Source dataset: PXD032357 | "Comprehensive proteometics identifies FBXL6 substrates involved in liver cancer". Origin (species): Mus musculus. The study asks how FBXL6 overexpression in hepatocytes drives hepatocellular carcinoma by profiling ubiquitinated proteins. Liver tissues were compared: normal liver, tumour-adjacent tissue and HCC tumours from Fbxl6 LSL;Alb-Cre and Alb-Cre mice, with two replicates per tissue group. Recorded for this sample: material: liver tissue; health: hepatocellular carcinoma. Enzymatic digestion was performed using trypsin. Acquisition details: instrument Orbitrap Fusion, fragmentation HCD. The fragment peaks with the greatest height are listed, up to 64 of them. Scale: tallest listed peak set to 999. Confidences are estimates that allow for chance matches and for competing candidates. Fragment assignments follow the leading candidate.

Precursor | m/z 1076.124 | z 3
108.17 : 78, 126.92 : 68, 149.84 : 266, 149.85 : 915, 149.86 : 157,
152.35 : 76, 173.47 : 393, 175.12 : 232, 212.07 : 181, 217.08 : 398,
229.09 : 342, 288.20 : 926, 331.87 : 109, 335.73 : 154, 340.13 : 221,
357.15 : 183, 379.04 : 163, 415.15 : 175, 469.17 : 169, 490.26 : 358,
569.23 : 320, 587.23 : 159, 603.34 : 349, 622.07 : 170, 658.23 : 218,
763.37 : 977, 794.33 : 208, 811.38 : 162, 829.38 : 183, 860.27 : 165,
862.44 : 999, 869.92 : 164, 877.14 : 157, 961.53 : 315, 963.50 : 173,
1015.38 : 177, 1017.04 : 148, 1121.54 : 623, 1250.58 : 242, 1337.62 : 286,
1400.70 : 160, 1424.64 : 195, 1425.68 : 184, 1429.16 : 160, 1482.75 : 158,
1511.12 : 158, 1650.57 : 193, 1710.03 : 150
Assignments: 175.12: y1+ +R; 288.20: y2+ +L; 490.26: y4+ +SD; 603.34: y5+ +L; 763.37: y6+ +C(+57.02); 862.44: y7+ +V; 1121.54: y9+ +C(+57.02)V; 1250.58: y10+ +E; 1337.62: y11+ +S; 1424.64: y12+ +S; 229.09: b2+ +NN; 357.15: b3+ +Q; 587.23: b5+ +ET; 829.38: b6+ +K(+114.04); 212.07: b2-NH3+; 340.13: b3-NH3+; 469.17: b4-NH3+; 569.23: b5-H2O+; 217.08: int SE; 658.23: int PSDDEN
Ranking:
- NNQETK(+114.04)PSDDENSDNSSEC(+57.02)VVC(+57.02)LSDLR	99%
Elemental formula: C124H200N40O57S2
Theoretical neutral mass: 3225.3422 Da
Share of listed intensity explained: 58%
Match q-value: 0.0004
Protein match: E3 ubiquitin-protein ligase MGRN1 (Mgrn1, Q9D074)
Location: 260-286
Neutral mass: 3225.350 Da